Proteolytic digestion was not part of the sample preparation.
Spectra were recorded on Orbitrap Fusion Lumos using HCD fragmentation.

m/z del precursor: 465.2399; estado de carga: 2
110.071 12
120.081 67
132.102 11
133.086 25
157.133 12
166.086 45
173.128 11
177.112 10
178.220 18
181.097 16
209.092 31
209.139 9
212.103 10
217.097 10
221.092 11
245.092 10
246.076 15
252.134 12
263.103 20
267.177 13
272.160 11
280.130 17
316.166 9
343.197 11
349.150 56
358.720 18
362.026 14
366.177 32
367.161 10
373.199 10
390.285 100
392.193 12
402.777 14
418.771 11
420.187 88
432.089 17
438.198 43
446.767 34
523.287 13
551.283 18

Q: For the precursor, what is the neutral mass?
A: The calculation (m/z − 1.00728) × 2 returns 928.465 Da.

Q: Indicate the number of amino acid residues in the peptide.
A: Residue count: 9.

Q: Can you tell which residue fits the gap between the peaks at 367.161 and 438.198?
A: The interval measures 71.037 and matches alanine (A), residue mass 71.037.

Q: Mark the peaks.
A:
y1 +F: 166.086
b2 +(pyro)-QP: 209.092
b3 +A: 280.130
b4 +S: 367.161
b5 +A: 438.198
b6 +I: 551.283
b3-NH3: 263.103
b4-H2O: 349.150
b5-H2O: 420.187
a2: 181.097
a3: 252.134
a6: 523.287
int(SAI): 272.160
int(ASAI): 343.197
imm(F): 120.081

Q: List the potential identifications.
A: (pyro)-QPASAIVNF
Estimated confidence: firm
Alternative assignments: none